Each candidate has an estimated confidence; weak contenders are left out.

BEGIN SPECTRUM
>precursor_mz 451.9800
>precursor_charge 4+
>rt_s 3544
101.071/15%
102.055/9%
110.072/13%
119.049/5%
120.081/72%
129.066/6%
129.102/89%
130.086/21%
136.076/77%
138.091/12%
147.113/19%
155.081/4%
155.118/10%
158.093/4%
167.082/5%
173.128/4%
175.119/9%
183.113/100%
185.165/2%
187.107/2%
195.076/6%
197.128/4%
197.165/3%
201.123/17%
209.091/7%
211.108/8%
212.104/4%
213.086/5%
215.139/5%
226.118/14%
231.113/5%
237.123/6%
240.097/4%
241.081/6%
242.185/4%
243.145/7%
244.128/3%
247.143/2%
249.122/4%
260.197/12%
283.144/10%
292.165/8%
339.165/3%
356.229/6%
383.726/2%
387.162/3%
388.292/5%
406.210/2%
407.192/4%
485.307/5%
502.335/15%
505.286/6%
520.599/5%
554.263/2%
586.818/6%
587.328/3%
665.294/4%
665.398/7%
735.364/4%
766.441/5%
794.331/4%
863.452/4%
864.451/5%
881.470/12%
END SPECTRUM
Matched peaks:
* 101.071 = Q immonium
* 102.055 = a(1)
* 120.081 = F immonium
* 129.102 = y(1)-H2O
* 130.086 = y(1)-NH3
* 136.076 = Y immonium
* 147.113 = y(1)
* 201.123 = a(2)
* 211.108 = b(2)-H2O
* 242.185 = y(2)-H2O
* 243.145 = int(NK)
* 244.128 = int(KD)
* 260.197 = y(2)
* 292.165 = int(YK)
* 339.165 = b(3)-H2O
* 356.229 = int(NKL)
* 383.726 = y(6)++
* 388.292 = y(3)
* 406.210 = int(YNK)
* 407.192 = int(YKD)
* 485.307 = y(4)-NH3
* 502.335 = y(4)
* 505.286 = y(8)++
* 554.263 = int(FYKD)
* 586.818 = y(9)++
* 665.398 = y(5)
* 766.441 = y(6)
* 864.451 = y(7)-NH3
* 881.470 = y(7)
Peptide call: EVQEFYKDTYNKLK 0.90
Elemental formula: C83H125N19O26
Error: -7.4 ppm
Backbone bonds with an ion: 9 of 13
Protein: CD9 antigen (CD9, P21926)
Position in protein: 120-133
Species: Homo sapiens
Order taken from the database: E1-F5

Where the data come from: This sample is of Homo sapiens origin. Cleaved with trypsin. Fragmentation was carried out by HCD.